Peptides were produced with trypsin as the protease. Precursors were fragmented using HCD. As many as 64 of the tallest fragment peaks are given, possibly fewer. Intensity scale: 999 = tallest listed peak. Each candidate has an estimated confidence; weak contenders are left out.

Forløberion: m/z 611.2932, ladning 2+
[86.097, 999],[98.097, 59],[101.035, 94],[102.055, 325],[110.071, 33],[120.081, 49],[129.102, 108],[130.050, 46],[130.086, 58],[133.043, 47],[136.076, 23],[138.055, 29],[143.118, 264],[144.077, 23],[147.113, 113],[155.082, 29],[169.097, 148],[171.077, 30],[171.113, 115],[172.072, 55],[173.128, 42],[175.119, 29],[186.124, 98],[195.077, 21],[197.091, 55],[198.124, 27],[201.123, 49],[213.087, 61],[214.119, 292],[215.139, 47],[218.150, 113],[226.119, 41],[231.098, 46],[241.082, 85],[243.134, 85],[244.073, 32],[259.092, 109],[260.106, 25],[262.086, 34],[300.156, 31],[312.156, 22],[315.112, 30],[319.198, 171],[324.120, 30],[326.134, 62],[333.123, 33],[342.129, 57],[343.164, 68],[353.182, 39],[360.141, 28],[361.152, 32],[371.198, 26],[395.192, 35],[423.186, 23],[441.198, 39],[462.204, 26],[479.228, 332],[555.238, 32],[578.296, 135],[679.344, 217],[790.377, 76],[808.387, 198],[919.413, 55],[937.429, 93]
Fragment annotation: 86.097 Imm-L/I, 479.228 y4, 102.055 Imm-E, 143.118 internal-GL-CO, 679.344 y6, 808.387 y7, 319.198 y3, 578.296 y5, 171.113 internal-GL, 218.150 y2, 147.113 y1, 259.092 internal-EE, 129.102 y1-H2O, 937.429 y8, 241.082 internal-EE-H2O, 243.134 internal-LE, 790.377 y7-H2O, 213.087 internal-ET-H2O, 130.086 y1-NH3, 342.129 internal-EET-H2O, 172.072 b2, 919.413 y8-H2O, 201.123 y2-NH3, 215.139 internal-LE-CO, 133.043 Imm-C(cam), 231.098 internal-ET, 262.086 internal-C(cam)T, 333.123 internal-C(cam)TA, 244.073 internal-C(cam)T-H2O, 361.152 internal-TVC(cam), 300.156 internal-GLE, 315.112 internal-C(cam)TA-H2O, 360.141 internal-EET, 462.204 y4-NH3, 260.106 internal-VC(cam), 144.077 a2
Proposed peptides:
* NGLEETVC(cam)TAK | 0.98
Mods: carbamidomethylation on C8; Molecular formula: C49H84N14O20S; Mass error: +0.9 ppm; Bonds covered: 9 of 10; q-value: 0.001; Precursor neutral mass: 1220.572 Da; Cleavage: one end was not made by the enzyme; Order not shown by the fragments: N1-G2